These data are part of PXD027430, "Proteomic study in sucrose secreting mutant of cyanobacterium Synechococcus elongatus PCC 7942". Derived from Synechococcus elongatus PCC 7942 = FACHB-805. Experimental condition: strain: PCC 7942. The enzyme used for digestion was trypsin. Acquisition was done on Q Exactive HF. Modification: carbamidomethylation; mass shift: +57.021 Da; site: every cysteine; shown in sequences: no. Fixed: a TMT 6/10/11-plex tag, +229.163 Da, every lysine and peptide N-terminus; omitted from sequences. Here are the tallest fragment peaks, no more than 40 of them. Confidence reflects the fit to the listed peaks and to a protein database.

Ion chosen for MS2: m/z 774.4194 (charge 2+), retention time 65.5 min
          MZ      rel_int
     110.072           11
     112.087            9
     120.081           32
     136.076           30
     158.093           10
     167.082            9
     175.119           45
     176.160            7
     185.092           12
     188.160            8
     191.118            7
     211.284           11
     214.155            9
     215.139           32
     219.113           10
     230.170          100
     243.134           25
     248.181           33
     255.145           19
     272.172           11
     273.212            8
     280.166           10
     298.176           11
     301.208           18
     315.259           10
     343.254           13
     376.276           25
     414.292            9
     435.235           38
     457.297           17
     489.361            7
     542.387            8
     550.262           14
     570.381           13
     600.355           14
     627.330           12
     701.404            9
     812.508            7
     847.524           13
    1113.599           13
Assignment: LNILEADDYPR
Posterior probability: 99%
Lower-ranked matches: none close
Modified residues: only the fixed ones | Error: +3.1 ppm | Explained intensity: 51% | Backbone bonds with an ion: 8 of 10 | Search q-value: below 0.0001 | Protein match: Cysteine--tRNA ligase (cysS, Q31MM7) | Protein positions: 104-114 | Protein's organism: Synechococcus elongatus | Order not shown by the fragments: L4-E5, A6-D7
Annotated peaks:
mz,ion
112.087,imm. R-NH3
136.076,imm. Y
158.093,y1-NH3+
175.119,y1+
230.170,whole tag
255.145,y2-NH3+
272.172,y2+
315.259,a1+
343.254,b1+
435.235,y3+
457.297,b2+
542.387,a3+
550.262,y4+
570.381,b3+
812.508,b5+
1113.599,b8+